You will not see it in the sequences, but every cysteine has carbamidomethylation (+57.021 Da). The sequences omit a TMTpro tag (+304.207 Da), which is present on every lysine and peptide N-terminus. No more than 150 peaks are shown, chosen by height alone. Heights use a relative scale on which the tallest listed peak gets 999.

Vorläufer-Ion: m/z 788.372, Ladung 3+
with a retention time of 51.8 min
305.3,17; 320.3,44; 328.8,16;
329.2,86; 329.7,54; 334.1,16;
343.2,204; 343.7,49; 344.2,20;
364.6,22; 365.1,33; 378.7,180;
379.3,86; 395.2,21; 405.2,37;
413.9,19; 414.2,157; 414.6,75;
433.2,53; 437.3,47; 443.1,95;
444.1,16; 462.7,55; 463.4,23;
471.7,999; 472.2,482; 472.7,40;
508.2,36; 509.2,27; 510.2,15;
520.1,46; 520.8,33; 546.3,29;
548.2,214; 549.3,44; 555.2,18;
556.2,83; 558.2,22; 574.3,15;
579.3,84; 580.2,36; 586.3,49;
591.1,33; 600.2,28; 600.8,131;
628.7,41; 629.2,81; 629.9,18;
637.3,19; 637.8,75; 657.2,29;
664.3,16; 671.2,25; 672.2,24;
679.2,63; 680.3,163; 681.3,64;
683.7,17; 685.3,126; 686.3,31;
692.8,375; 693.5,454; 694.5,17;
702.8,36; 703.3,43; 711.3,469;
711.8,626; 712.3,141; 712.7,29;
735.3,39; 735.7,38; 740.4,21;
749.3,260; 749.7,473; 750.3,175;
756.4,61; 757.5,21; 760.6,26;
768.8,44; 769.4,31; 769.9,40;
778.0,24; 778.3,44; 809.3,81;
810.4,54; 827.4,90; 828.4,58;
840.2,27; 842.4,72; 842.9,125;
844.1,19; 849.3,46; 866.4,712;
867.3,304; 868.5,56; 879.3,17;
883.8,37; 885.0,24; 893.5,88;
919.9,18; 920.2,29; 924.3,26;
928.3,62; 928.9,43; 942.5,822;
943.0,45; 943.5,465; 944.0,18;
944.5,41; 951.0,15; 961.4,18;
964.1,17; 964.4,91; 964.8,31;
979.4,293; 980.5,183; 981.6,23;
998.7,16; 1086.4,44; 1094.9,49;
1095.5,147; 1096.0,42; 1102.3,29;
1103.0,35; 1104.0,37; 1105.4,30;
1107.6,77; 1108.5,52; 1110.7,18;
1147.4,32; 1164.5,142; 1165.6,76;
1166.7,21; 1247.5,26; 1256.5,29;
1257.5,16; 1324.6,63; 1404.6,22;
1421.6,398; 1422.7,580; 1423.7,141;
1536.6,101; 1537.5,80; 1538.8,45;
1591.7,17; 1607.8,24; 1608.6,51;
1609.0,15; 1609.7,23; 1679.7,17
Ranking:
* QDHAADPCGQIGETAAFDR, probability 99%
Molecular formula: C92[13C]7H152N28[15N]2O35S
Monoisotopic mass: 2362.0933 Da
Matched intensity: 54%
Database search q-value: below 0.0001
Taxon: Streptomyces formicae
Fragment ions: 471.7 b6^2+, 942.5 b6, 866.4 y8, 711.8 y13^2+, 749.7 b11^2+, 1421.6 y13, 692.8 b10^2+, 867.3 y8 M+1, 979.4 y9, 548.2 b2, 343.2 b3^2+, 980.5 y9 M+1, 378.7 b4^2+, 680.3 y6, 414.2 b5^2+, 1164.5 y11, 685.3 b3, 842.9 b13^2+, 1536.6 y14, 964.4 b16^2+, 827.4 b5, 579.3 y5, 629.2 b9^2+, 809.3 y7, 1537.5 y14 M+1, 1107.6 y10, 1165.6 y11 M+1, 681.3 y6 M+1, 1324.6 y12, 756.4 b4, 828.4 b5 M+1, 433.2 b1, 1108.5 y10 M+1, 437.3 y3, 849.3 y8-17, 549.3 b2 M+1, 508.2 y4, 580.2 y5 M+1, 686.3 b3 M+1, 1256.5 b9, 778.0 b12^2+, 1607.8 y15, 757.5 b4 M+1, 1257.5 b9 M+1

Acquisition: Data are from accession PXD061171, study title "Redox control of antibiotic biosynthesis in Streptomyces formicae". The sample was sourced from Streptomyces formicae. Conditions of this sample: material: whole-cell biomass; medium: SFM agar; time: 5 days growth. Proteins were proteolysed with trypsin. Run on Orbitrap Eclipse, fragmented with CID. Fragment tolerance: 0.5 m/z.